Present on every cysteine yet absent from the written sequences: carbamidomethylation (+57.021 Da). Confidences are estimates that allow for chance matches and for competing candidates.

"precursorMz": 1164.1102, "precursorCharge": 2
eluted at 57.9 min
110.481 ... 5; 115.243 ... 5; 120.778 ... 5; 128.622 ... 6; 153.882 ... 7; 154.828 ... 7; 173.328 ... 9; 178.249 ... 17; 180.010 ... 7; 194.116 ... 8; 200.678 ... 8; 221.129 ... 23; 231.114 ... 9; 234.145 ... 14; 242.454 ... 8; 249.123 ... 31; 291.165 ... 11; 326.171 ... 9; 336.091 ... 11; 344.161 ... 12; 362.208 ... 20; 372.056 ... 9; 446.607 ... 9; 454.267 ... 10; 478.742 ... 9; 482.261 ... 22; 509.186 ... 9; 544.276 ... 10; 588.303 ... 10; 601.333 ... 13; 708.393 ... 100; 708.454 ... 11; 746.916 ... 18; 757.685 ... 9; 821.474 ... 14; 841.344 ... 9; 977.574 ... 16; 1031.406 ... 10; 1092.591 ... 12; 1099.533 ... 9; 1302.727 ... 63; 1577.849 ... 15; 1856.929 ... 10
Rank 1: TFLAESTFGAPLDK(+27.99)LPTYLSK
Probability: 0.40
Peaks accounted for: {"708.393": "y6", "1302.727": "y11", "249.123": "b2", "221.129": "a2", "482.261": "int PLDK(+27.99)", "362.208": "b3", "977.574": "y8", "1577.849": "y14", "234.145": "y2", "821.474": "y7", "1092.591": "y9", "544.276": "b5-H2O", "231.114": "b2-H2O", "326.171": "int PLD"}

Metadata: The sample was obtained from Prevotella intermedia ATCC 25611 = DSM 20706. Sample conditions: strain: ATCC 25611. Cleavage enzyme: trypsin. Source instrument: Orbitrap Fusion Lumos.